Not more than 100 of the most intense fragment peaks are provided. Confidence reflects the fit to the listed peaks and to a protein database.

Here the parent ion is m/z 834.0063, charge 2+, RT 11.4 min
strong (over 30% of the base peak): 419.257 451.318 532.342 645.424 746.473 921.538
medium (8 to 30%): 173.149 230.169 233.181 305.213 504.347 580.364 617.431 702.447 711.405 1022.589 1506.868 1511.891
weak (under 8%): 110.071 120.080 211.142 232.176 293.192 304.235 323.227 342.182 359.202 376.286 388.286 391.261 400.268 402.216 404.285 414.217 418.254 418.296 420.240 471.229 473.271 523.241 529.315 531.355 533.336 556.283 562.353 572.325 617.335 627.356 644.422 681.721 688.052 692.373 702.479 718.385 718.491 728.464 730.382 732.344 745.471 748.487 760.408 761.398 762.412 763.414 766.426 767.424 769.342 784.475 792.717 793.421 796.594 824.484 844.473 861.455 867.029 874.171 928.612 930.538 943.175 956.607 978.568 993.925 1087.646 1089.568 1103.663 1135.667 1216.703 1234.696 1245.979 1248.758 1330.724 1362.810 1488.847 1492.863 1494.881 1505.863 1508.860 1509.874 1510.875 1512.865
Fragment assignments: 211.142 is PL internal; 305.213 is whole tag; 342.182 is PLM internal; 391.261 is a1; 419.257 is b1; 451.318 is y1; 471.229 is PLME internal; 504.347 is a2; 532.342 is b2; 562.353 is y2-H2O; 580.364 is y2; 617.431 is a3; 645.424 is b3; 711.405 is y3; 728.464 is b4-H2O; 746.473 is b4; 824.484 is y4; 921.538 is y5; 928.612 is a6; 956.607 is b6; 1022.589 is y6; 1087.646 is b7; 1135.667 is y7; 1216.703 is b8; 1248.758 is y8
Match: (+304.21)-NLLTPLMEK(+304.21)
Match confidence: 99%
Modifications: a TMTpro tag on the N-terminus and a TMTpro tag on K9; Matched intensity: 62%; Backbone bonds with an ion: 8 of 8; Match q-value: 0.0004; Source protein: Exportin-T (XPOT, O43592); Residues: 619-627; Organism: Homo sapiens; Stretches of unproven order: none

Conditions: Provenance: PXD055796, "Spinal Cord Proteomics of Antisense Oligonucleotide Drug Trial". The sample originates from Homo sapiens. Proteolysis: trypsin. Instrument and fragmentation method: Orbitrap Astral, HCD.